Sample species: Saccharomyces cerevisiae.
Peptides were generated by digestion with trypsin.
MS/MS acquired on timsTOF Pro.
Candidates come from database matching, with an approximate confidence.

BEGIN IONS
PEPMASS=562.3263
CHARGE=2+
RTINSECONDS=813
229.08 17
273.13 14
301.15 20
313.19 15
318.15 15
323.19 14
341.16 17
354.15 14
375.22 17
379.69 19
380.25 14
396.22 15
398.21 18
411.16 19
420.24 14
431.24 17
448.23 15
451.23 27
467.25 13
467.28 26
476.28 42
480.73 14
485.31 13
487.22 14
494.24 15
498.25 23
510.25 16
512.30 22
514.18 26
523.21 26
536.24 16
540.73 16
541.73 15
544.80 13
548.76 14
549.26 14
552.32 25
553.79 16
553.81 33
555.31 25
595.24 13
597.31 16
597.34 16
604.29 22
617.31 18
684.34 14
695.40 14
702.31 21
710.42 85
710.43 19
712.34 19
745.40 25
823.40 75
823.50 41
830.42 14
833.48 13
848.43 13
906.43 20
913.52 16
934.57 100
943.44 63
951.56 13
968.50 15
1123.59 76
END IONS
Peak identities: 597.34 y5+, 710.42 y6+ +I, 823.50 y7+ +L, 951.56 y8+ +Q, 476.28 y8++, 301.15 b3+ +TAQ, 467.28 y8-H2O++, 396.22 b4-H2O+, 553.81 precursor-NH3++
Candidates:
* TAQLIEALHK	probable, 90%
Elemental formula: C50H86N14O15
Calculated mass: 1122.6397 Da
Precursor error: -1.5 ppm
Backbone bonds with an ion: 4 of 9
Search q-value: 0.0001
From protein: Multisite-specific tRNA:(cytosine-C(5))-methyltransferase (NCL1, P38205)
Protein positions: 180-189
Species: Saccharomyces cerevisiae
Precursor neutral mass: 1122.638 Da